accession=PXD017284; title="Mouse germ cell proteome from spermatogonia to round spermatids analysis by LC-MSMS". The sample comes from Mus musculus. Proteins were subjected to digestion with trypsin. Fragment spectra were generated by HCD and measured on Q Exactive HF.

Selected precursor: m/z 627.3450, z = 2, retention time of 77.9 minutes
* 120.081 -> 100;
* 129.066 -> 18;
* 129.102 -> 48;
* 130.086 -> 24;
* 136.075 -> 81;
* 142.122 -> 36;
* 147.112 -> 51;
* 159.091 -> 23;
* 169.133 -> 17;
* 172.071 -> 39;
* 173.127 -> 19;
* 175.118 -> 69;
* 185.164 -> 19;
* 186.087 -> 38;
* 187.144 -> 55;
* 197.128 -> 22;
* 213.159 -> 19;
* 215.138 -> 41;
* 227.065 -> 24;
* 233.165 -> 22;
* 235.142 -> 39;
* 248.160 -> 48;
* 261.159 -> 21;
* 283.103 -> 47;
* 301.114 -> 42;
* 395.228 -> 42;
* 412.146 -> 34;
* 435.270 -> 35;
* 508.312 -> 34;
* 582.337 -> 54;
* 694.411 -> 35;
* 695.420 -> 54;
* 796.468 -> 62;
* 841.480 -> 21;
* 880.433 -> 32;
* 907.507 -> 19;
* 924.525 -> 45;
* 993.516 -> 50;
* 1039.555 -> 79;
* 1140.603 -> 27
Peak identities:
- 175.118: y1 +R
- 435.270: y3 +FL
- 582.337: y4 +F
- 695.420: y5 +L
- 796.468: y6 +T
- 924.525: y7 +Q
- 1039.555: y8 +D
- 1140.603: y9 +T
- 215.138: b2 +LT
- 907.507: y7-NH3
- 197.128: b2-H2O
- 187.144: a2
- 233.165: internal LF-CO
- 261.159: internal LF
- 120.081: immonium F
Sequences that fit:
  LTDQTLFFLR (very strong, 99%)
Elemental formula: C59H92N14O16 | Calculated mass: 1252.6816 Da | Precursor mass error: -4.9 ppm | Share of listed intensity explained: 44% | Protein match: Lysine-specific demethylase 2A (Kdm2a, P59997) | Residues: 1106-1115 | Neutral mass: 1252.675 Da